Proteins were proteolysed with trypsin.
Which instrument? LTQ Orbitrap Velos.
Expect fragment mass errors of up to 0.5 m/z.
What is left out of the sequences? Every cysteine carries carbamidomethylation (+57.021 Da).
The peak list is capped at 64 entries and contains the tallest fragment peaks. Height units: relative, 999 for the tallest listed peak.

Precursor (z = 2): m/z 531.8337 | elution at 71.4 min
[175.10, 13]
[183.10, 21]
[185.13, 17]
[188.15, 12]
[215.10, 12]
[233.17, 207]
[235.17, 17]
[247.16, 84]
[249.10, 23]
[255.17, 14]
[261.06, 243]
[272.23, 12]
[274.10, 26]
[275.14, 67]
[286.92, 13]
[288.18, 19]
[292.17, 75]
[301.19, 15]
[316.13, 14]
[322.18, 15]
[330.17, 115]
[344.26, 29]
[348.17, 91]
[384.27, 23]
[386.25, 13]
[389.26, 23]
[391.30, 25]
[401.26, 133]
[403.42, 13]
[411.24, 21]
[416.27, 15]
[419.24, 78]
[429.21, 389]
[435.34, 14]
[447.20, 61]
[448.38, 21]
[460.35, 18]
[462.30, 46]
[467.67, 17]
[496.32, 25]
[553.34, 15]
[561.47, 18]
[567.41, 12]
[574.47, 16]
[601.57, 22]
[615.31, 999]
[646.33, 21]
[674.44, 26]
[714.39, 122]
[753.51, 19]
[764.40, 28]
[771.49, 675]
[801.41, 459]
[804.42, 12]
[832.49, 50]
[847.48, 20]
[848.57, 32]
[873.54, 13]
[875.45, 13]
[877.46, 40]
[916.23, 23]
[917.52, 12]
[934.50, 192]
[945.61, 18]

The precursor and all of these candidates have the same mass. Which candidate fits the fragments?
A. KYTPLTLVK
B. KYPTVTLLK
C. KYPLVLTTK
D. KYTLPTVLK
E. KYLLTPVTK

The peptide is KYPLVLTTK (C). Looking at matched b and y ions, we get 8 for A, 9 for B, 13 for C, 7 for D and 7 for E.

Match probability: 0.99
Matched peaks: y_7 = 771.49 | y_8 = 934.50 | b_6 = 714.39 | b_2 = 292.17 | b_2-NH3 = 275.14 | y_4 = 462.30 | b_2-H2O = 274.10 | y_6 = 674.44 | b_3 = 389.26